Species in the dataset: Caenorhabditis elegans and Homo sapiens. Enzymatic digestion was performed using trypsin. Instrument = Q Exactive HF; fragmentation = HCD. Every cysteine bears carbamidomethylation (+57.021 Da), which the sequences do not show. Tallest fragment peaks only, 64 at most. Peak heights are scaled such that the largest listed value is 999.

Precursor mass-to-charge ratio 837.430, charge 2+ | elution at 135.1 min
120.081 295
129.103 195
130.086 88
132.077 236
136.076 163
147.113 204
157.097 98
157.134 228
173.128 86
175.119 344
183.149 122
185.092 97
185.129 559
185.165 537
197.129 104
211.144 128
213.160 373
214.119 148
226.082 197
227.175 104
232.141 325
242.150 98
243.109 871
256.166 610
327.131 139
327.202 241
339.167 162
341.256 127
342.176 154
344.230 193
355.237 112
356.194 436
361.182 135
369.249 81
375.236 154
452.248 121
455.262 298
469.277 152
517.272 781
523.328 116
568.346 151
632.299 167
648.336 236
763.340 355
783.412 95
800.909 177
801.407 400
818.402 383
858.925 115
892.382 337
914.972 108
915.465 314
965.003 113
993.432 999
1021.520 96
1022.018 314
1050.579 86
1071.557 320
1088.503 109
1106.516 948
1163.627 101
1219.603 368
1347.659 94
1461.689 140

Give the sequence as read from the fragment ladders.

The precursor sits at m/z 837.430 with charge 2+, so the neutral mass is 1672.845 Da.

Here is the y series, read from the C-terminus and starting from water plus a proton (19.018):
y1 175.119: +156.101 = R
y2 232.141: +57.022 = G
y3 361.182: +129.041 = E
y 517.272: +156.090 = a gap (could be R, or G + V, in either order)
y 632.299: +115.027 = D
y 763.340: +131.041 = M
y 892.382: +129.042 = E
y 993.432: +101.050 = T
y 1106.516: +113.084 = L/I
y 1219.603: +113.087 = L/I
y 1347.659: +128.056 = Q
y 1461.689: +114.030 = N
From the last y ion to the intact peptide (MH+): 212.16 = a gap (could be L/I + V, in either order)

b series, read from the N-terminus, beginning at a proton (1.007):
b2 213.160: +212.153 = a gap (could be L/I + V, in either order)
b3 327.202: +114.042 = N
b4 455.262: +128.060 = Q
b5 568.346: +113.084 = L/I

The steps fix {212.153}NQLLTEMD{156.090}EGR, where a mass stands for residues that they leave open. L stands for leucine or isoleucine, which have the same mass.

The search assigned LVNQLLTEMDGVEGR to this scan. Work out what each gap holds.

212.153 = LV (calculated 212.152)
156.090 = GV (calculated 156.090)
Peptide mass: 1672.845 Da (calculated).

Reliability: very strong
Peaks accounted for:
129.103	internal-GV-CO
157.097	internal-GV
175.119	y1
185.165	a2
213.160	b2
214.119	internal-VN
227.175	internal-LL
232.141	y2
242.150	internal-QL
243.109	internal-NQ
327.202	b3
342.176	internal-VNQ
355.237	internal-QLL
356.194	internal-NQL
361.182	y3
455.262	b4
469.277	internal-NQLL
517.272	y5
568.346	b5
632.299	y6
763.340	y7
892.382	y8
993.432	y9
1088.503	y10-H2O
1106.516	y10
1219.603	y11
1347.659	y12
1461.689	y13
Looks chimeric with: LAAIVNVIDGNRVQIDGPSSDVTR (3+), giving b2 185.129, b3 256.166, b4 369.249, y3 375.236, y8 818.402